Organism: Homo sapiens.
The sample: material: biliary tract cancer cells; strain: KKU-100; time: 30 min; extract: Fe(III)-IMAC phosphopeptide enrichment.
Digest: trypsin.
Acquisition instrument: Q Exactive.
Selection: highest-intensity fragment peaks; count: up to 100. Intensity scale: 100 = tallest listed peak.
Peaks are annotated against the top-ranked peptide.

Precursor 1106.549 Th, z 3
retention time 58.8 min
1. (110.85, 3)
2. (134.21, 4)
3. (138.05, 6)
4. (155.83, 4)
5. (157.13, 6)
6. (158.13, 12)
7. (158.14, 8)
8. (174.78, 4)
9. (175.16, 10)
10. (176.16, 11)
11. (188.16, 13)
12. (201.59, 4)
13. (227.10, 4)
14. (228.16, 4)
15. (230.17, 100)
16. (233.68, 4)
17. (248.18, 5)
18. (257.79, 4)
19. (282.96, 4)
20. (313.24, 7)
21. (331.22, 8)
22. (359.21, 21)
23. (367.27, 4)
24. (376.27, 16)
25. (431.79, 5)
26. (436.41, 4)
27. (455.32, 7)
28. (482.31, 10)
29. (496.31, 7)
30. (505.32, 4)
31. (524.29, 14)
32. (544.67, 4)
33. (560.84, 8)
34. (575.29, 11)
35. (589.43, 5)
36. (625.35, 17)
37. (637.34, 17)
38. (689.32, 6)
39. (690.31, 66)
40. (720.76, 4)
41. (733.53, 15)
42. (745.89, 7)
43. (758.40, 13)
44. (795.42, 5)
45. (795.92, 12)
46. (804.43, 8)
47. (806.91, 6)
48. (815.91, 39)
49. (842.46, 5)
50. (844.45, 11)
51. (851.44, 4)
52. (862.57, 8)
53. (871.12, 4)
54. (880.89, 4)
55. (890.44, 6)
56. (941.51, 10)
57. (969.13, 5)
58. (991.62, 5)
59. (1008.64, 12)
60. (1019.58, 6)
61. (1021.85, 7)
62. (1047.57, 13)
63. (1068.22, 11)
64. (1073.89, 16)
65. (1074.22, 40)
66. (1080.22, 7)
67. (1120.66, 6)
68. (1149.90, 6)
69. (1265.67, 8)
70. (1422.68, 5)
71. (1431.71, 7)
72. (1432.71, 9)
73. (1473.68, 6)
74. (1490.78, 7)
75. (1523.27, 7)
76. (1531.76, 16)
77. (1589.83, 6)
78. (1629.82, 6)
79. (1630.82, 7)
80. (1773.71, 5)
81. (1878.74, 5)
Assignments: 376.27: y1, 733.53: y2, 367.27: y2^2+, 862.57: y3, 431.79: y3^2+, 991.62: y4, 496.31: y4^2+, 1120.66: y5, 560.84: y5^2+, 625.35: y6^2+, 359.21: b1, 575.29: b3, 690.31: b4, 1047.57: b5, 524.29: b5^2+, 637.34: b7^2+, 758.40: b9^2+, 1630.82: b10, 815.91: b10^2+, 1490.78: y9-H3PO4, 745.89: y9-H3PO4^2+, 1589.83: y10-H3PO4, 795.42: y10-H3PO4^2+, 1265.67: y16-H3PO4^2+, 806.91: b10-H2O^2+, 1422.68: b19-H3PO4^2+, 331.22: a1, 1019.58: a5, 1073.89: p-H3PO4^3+, 227.10: int. PE, 455.32: int. K[+229.1629]P, 230.17: cleaved tag, 1074.22: p-H3PO4^3+ iso1
Sequence: [+229.1629]-ESEDK[+229.1629]PEIEDVGS[+79.9663]DEEEEK[+229.1629]K[+229.1629], confident
Theoretical neutral mass: 3316.6258 Da | Bonds covered: 13 of 19 | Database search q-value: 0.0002 | Taxon: Homo sapiens | Observed mass: 3316.625 Da | Residues whose order the peaks leave open: S2-E3, P6-E7, I8-E9, V11-D14